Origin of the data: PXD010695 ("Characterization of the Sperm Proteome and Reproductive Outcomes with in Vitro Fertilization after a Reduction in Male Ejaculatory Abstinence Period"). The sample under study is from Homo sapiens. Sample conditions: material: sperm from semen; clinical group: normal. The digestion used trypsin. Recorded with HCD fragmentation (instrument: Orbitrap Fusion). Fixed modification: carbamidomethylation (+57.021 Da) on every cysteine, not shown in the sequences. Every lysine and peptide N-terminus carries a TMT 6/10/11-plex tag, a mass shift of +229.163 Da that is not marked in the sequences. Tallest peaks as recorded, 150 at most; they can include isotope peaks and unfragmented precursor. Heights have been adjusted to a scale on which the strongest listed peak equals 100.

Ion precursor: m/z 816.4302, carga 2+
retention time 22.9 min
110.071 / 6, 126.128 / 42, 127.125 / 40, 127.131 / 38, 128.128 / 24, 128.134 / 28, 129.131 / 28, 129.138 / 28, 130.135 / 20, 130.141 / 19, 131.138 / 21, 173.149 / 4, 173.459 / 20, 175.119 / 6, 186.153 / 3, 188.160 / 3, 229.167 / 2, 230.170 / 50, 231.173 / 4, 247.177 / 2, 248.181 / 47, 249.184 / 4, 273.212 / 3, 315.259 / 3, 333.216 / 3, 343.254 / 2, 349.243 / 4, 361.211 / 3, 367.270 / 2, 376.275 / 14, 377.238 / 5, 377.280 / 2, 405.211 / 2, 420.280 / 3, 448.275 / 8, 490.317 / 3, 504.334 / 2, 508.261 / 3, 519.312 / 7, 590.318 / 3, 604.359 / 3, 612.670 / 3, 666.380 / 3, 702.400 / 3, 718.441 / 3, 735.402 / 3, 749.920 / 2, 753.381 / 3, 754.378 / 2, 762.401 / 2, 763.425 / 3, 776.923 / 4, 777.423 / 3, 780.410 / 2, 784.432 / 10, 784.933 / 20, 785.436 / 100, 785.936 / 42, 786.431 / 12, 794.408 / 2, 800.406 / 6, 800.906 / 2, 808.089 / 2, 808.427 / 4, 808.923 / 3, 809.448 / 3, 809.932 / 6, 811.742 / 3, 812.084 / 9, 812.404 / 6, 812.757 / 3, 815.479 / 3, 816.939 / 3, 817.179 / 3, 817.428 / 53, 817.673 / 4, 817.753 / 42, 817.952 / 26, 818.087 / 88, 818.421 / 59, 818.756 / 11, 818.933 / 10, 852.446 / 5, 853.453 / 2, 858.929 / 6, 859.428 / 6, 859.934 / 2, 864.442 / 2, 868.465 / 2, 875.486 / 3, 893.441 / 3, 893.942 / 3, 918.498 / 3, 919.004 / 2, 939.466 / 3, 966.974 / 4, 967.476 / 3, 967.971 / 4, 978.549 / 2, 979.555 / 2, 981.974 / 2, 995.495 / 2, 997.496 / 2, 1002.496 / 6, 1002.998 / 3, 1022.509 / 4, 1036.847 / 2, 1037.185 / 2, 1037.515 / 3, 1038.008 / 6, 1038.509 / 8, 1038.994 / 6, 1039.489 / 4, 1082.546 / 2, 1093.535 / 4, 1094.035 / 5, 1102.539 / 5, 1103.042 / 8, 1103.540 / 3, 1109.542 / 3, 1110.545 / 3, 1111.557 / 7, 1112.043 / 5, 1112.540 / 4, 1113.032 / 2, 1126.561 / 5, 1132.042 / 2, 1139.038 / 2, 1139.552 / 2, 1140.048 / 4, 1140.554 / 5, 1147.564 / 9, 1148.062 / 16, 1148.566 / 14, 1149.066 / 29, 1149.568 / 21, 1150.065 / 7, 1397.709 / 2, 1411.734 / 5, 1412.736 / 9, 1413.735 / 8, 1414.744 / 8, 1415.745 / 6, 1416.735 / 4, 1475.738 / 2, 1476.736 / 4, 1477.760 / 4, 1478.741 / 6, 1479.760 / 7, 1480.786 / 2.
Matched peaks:
m/z 376.275: y1 +K
m/z 361.211: b1 +M
m/z 590.318: b3 +TQ
m/z 753.381: b4 +Y
m/z 1109.542: b7 +LEN
m/z 702.400: y4-64
m/z 815.479: y5-64
m/z 978.549: y6-64
m/z 333.216: a1
m/z 784.432: p-64^2+
m/z 230.170: cleaved tag
m/z 126.128: reporter ion
m/z 127.125: reporter ion
m/z 127.131: reporter ion
m/z 128.128: reporter ion
m/z 128.134: reporter ion
m/z 129.131: reporter ion
m/z 129.138: reporter ion
m/z 130.135: reporter ion
m/z 130.141: reporter ion
m/z 131.138: reporter ion
m/z 231.173: cleaved tag isotope
m/z 377.280: y1 isotope
m/z 754.378: b4 isotope
m/z 979.555: y6-64 isotope
m/z 1110.545: b7 isotope
Best hit: MTQYLENM(ox)K (confidence 0.90)
Mods: oxidation on M8
Molecular formula: C65[13C]8H120N14[15N]2O21S2
Calculated mass: 1630.8464 Da
Bonds covered: 5 of 8
Protein match: NADH-cytochrome b5 reductase 2 (CYB5R2, Q6BCY4)
Precursor neutral mass: 1630.846 Da
Order not fixed by the main ion series: T2-Q3, L5-N7